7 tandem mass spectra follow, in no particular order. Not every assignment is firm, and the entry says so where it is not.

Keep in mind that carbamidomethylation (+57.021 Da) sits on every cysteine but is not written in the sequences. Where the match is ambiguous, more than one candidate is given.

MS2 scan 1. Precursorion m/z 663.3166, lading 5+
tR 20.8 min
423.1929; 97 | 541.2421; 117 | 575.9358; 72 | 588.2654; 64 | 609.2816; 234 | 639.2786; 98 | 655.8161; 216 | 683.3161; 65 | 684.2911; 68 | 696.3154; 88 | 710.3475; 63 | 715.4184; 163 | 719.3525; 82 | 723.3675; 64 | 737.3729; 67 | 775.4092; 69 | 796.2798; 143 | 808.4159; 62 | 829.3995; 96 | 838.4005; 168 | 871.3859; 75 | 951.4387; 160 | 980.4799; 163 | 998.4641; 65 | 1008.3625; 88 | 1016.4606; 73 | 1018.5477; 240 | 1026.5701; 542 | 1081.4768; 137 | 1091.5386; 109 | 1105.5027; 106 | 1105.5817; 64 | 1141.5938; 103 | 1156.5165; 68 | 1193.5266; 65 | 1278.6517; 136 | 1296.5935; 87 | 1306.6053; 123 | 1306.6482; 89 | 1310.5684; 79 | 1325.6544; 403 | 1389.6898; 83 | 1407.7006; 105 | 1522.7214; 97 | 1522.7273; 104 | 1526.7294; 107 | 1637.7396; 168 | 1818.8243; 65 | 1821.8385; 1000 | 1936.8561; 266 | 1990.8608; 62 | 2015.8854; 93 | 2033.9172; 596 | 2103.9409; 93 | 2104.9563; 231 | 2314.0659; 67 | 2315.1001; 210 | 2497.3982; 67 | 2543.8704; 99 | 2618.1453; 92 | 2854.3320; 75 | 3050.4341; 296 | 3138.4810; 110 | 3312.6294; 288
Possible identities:
1) SSSPTSHWKPLAPDPSDDEHDPVDSISRPR: 90%
Theoretical neutral mass: 3311.5443 Da | Cleavages seen: 14 of 29 | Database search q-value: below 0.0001 | Protein match: Unconventional myosin-XVIIIa (Myo18a, Q9JMH9) | Taxon: Mus musculus | Measured neutral mass: 3311.547 Da | Residues the ladder does not order: S1-H7, W8-K9, P10-L11, P15-S16, P22-D24, S25-P29
Matched peaks: 609.28 is internal PTSHW, 684.29 is b7, 715.42 is y6, 737.37 is b14-H2O(2+), 829.40 is b16-H2O(2+), 838.40 is b16(2+), 998.46 is b9, 1026.57 is y9, 1141.59 is y10, 1278.65 is y11, 1306.61 is y23-NH3(2+), 1389.69 is y12-H2O, 1407.70 is y12, 1522.73 is y13, 1637.74 is y14, 1821.84 is y16, 1936.86 is y17, 2015.89 is y18-H2O, 2033.92 is y18, 2104.96 is y19, 2315.10 is y21, 3138.48 is b29

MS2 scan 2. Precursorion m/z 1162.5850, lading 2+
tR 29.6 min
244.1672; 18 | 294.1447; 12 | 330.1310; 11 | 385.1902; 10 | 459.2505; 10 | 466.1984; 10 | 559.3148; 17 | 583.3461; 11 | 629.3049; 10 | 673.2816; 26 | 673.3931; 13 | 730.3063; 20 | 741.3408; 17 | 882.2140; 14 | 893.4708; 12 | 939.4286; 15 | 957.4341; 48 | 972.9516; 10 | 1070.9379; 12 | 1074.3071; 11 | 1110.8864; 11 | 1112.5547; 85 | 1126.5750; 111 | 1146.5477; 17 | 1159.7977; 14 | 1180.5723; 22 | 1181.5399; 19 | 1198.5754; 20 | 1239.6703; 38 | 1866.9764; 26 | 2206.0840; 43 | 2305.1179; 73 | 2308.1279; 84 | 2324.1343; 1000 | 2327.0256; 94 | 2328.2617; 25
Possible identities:
1) EDVNSQGNLQLPENNLSDLPK: 90%
Theoretical neutral mass: 2323.1292 Da | Cleavages seen: 8 of 20 | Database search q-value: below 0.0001 | Protein match: Crystallin beta-gamma domain containing 1 (Crybg1, A0A0G2JG52) | Taxon: Mus musculus | Measured neutral mass: 2323.155 Da | Residues the ladder does not order: E1-N4, S5-Q6, N8-L9, P12-L16, S17-L19, P20-K21
Matched peaks: 244.17 is y2, 559.31 is y5, 673.28 is b6, 730.31 is b7, 939.43 is b9-H2O, 957.43 is b9, 1126.58 is y10, 1180.57 is b11-H2O, 1181.54 is b11-NH3, 1198.58 is b11, 1239.67 is y11, 1866.98 is y17

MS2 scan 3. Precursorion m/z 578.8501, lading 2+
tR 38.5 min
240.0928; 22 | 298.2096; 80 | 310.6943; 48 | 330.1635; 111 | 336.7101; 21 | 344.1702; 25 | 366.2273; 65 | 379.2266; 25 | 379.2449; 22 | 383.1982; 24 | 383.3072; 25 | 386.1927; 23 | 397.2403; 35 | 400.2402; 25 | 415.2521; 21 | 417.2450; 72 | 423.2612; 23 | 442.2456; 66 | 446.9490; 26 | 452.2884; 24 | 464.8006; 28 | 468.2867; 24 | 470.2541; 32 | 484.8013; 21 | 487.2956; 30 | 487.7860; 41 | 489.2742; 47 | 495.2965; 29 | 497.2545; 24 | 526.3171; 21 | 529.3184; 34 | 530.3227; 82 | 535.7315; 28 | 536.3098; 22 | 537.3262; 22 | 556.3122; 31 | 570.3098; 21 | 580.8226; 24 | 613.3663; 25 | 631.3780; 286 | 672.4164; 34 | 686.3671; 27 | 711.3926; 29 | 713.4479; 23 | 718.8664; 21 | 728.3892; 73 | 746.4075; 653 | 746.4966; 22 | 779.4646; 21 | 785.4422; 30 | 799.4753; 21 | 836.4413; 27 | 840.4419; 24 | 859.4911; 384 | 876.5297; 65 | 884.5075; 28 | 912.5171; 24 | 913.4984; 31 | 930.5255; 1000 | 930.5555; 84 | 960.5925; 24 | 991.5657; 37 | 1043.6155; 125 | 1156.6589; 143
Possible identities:
1) LLALDTLLER: 99%
Theoretical neutral mass: 1155.6863 Da | Cleavages seen: 7 of 9 | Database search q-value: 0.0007 | Protein match: tRNA (32-2'-O)-methyltransferase regulator THADA (Thada, A8C756) | Taxon: Mus musculus | Measured neutral mass: 1155.686 Da | Residues the ladder does not order: L8-R10
Matched peaks: 298.21 is b3, 330.16 is internal LDT, 417.25 is y3, 526.32 is b5, 530.32 is y4, 613.37 is y5-H2O, 631.38 is y5, 728.39 is y6-H2O, 746.41 is y6, 859.49 is y7, 912.52 is y8-H2O, 913.50 is y8-NH3, 930.53 is y8, 1043.62 is y9

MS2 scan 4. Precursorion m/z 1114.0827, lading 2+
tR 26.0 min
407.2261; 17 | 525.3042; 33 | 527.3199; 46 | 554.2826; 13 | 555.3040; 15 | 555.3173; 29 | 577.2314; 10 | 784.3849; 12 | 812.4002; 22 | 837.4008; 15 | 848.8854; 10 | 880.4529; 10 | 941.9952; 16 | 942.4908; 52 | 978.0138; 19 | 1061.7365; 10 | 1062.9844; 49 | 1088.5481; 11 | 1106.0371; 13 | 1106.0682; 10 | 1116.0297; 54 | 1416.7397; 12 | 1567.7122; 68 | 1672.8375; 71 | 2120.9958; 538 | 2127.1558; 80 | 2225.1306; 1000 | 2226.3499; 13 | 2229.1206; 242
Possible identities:
1) VSSAPIPCPSPSPAPSAVPSPPK: 60%
2) something unlisted: 40%
Measured neutral mass: 2226.151 Da
Matched peaks: 525.30 is y5, 527.32 is a6, 555.32 is b6, 812.40 is b8, 942.00 is y19(2+), 1672.84 is y17

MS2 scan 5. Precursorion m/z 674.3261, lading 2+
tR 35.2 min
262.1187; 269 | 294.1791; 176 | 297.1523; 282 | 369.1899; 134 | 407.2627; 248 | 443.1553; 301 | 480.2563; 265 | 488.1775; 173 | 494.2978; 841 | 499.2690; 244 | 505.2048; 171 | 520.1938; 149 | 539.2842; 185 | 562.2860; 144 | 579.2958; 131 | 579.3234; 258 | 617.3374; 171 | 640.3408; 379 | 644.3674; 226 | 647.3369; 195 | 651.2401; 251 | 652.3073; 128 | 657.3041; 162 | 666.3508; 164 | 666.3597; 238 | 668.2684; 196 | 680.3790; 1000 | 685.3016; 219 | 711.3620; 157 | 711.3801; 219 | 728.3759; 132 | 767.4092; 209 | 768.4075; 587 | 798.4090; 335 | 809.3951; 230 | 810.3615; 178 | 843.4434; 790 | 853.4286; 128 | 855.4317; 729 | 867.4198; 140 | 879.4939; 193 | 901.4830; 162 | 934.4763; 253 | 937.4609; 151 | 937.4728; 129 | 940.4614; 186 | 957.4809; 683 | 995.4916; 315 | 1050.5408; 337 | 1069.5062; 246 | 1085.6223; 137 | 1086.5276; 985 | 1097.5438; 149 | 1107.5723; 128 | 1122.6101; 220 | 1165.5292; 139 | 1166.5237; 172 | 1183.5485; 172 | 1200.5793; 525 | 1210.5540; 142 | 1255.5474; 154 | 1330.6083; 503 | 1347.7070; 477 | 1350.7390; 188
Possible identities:
1) FNENYWSLFK: 99%
Theoretical neutral mass: 1346.6295 Da | Cleavages seen: 8 of 9 | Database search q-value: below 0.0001 | Protein match: Inactive tyrosine-protein kinase PRAG1 (Prag1, Q571I4) | Taxon: Mus musculus | Measured neutral mass: 1346.638 Da | Residues the ladder does not order: F9-K10
Matched peaks: 262.12 is b2, 294.18 is y2, 407.26 is y3, 488.18 is b4-NH3, 494.30 is y4, 505.20 is b4, 651.24 is b5-NH3, 668.27 is b5, 680.38 is y5, 843.44 is y6, 940.46 is y7-NH3, 957.48 is y7, 1069.51 is y8-NH3, 1086.53 is y8, 1183.55 is y9-NH3, 1200.58 is y9

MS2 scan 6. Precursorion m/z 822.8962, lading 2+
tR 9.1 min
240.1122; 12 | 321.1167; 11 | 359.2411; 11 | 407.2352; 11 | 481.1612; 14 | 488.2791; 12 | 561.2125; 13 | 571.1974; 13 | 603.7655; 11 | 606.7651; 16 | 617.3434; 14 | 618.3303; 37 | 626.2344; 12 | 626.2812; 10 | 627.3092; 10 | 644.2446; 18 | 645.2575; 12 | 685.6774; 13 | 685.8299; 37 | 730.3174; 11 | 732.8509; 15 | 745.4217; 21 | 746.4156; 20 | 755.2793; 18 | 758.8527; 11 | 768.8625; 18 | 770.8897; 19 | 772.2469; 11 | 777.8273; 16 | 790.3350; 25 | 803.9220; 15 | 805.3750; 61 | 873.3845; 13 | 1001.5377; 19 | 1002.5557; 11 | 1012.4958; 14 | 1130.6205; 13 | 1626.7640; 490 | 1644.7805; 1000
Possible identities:
1) QQEEEQQKEELAR: 90%
Theoretical neutral mass: 1643.7751 Da | Cleavages seen: 5 of 12 | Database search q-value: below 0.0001 | Protein match: Targeting protein for Xklp2 (Tpx2, A2APB8) | Taxon: Mus musculus | Measured neutral mass: 1643.778 Da | Residues the ladder does not order: Q2-E5, K8-E9, L11-R13
Matched peaks: 359.24 is y3, 488.28 is y4, 626.23 is b5-H2O, 644.24 is b5, 685.83 is y11-H2O(2+), 745.42 is y6, 755.28 is b6-NH3, 758.85 is y12(2+), 1001.54 is y8, 1644.78 is precursor

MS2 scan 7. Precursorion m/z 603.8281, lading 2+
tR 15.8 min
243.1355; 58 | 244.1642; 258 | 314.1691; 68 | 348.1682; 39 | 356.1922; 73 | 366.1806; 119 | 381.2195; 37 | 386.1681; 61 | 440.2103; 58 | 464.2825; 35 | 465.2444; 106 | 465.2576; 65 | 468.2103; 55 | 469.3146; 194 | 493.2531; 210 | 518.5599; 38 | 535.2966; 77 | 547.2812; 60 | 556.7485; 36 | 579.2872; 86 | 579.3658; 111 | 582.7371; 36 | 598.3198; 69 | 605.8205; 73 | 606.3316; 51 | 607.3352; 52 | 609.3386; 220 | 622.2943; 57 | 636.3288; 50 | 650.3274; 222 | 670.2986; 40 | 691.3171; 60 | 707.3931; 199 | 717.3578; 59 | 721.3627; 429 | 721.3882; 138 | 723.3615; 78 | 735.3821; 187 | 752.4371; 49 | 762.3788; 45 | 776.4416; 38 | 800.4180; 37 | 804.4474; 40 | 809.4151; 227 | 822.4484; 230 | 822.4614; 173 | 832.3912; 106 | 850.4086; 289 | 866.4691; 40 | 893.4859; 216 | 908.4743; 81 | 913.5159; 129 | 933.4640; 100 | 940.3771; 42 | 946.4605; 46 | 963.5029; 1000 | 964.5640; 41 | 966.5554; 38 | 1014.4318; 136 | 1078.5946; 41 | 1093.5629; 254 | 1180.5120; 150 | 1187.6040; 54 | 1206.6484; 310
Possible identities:
1) IEAANVHIDPK: 99%
Theoretical neutral mass: 1205.6404 Da | Cleavages seen: 7 of 10 | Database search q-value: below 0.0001 | Protein match: Cadherin-11 (Cdh11, P55288) | Taxon: Mus musculus | Measured neutral mass: 1205.642 Da | Residues the ladder does not order: N5-V6, I8-D9, P10-K11
Matched peaks: 243.14 is b2, 244.16 is y2, 314.17 is b3, 356.19 is internal AANV, 366.18 is internal HID, 386.17 is internal EAAN, 465.24 is internal VHID, 547.28 is y10(2+), 598.32 is b6, 609.34 is y5, 717.36 is b7-H2O, 735.38 is b7, 804.45 is y7-H2O, 822.45 is y7, 893.49 is y8, 946.46 is b9-NH3, 963.50 is b9, 1093.56 is y10, 1206.65 is precursor

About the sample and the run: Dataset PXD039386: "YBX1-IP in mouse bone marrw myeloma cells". Species: Mus musculus. Conditions of this sample: material: bone marrow myeloma cells; treatment: immunoprecipitation with anti-YBX1 antibody; extract: YBX1 immunoprecipitate, in-gel trypsin digest. Protease used: trypsin. Tandem mass spectra were obtained on Q Exactive HF by means of CID fragmentation.